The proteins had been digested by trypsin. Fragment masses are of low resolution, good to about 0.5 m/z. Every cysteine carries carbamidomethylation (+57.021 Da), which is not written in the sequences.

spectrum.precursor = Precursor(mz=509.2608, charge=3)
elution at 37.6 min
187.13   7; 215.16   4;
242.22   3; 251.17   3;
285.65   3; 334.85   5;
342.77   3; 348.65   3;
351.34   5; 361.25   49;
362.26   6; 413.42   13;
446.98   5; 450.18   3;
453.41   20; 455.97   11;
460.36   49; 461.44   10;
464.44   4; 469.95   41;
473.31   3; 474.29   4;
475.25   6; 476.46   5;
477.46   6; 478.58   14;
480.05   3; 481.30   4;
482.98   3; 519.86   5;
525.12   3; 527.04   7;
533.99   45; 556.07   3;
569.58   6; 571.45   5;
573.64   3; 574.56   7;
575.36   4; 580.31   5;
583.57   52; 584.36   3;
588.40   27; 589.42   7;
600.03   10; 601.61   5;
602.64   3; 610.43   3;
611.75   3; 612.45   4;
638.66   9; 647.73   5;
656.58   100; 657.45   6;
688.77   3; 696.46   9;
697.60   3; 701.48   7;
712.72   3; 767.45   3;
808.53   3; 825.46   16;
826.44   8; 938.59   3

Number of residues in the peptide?
Peptide length = 13 residues.

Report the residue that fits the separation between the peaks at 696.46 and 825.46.
The separation is 129.00, consistent with glutamate (E) at residue mass 129.04.

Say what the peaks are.
y3 +GER at 361.25 | y4 +V at 460.36 | y5 +Q at 588.40 | y6 +L at 701.48 | y6^2 at 351.34 | y11^2 at 638.66 | b2 +LH at 251.17 | b6 at 696.46 | b7 +E at 825.46 | b7^2 at 413.42 | b8 +L at 938.59 | b8^2 at 469.95 | b9^2 +Q at 533.99 | b10^2 +V at 583.57 | y3 isotope at 362.26 | y4 isotope at 461.44 | y5 isotope at 589.42 | b6 isotope at 697.60 | b7 isotope at 826.44

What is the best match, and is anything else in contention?
* LHPQGYELQVGER (very likely)

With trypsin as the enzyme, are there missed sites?
Missed sites: 0.

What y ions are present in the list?
y3, y4, y5, y6 and y11.